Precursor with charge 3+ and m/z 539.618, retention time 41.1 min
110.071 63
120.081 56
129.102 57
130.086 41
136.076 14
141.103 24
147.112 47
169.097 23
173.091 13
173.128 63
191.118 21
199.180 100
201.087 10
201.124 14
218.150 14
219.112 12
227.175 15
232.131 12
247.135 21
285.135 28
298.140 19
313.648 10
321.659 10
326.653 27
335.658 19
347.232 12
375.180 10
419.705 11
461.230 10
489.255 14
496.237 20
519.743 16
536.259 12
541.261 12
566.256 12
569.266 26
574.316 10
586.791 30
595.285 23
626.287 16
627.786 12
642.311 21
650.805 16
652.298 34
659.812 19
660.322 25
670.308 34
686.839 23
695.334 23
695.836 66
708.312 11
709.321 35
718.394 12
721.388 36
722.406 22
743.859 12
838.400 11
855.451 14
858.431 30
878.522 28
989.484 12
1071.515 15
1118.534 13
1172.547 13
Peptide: LIAFTSEHSHFSLK, high, 99%
Elemental formula: C75H113N19O21
Calculated monoisotopic mass: 1615.8358 Da
Explained intensity: 41%
Bond coverage: 8 of 13
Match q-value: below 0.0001
Precursor neutral mass: 1615.832 Da
What each peak is: 147.11 = y1, 347.23 = y3, 718.39 = y6, 855.45 = y7, 1071.52 = y9, 536.26 = y9++, 1172.55 = y10, 586.79 = y10++, 660.32 = y11++, 695.84 = y12++, 227.18 = b2, 129.10 = y1-H2O, 130.09 = y1-NH3, 686.84 = y12-H2O++, 743.86 = y13-NH3++, 199.18 = a2, 110.07 = H immonium, 120.08 = F immonium
Probably mixed in: SHRGMTPAEAEMHFLENAK, 4+, precursor 539.76. Ions: 218.15 = y2, 461.23 = y4, 574.32 = y5, 670.31 = b6, 721.39 = y6, 838.40 = b8, 989.48 = y8, 1118.53 = y9

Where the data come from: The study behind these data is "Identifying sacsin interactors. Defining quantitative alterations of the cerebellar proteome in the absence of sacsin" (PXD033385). The study's record names Homo sapiens and Mus musculus. Experimental condition: strain: C57BL/6; material: cerebellum; genotype: wild type; extract: whole tissue lysate (8 M urea); method: Orbitrap Exploris 480. Enzyme: trypsin. Fragmentation: HCD.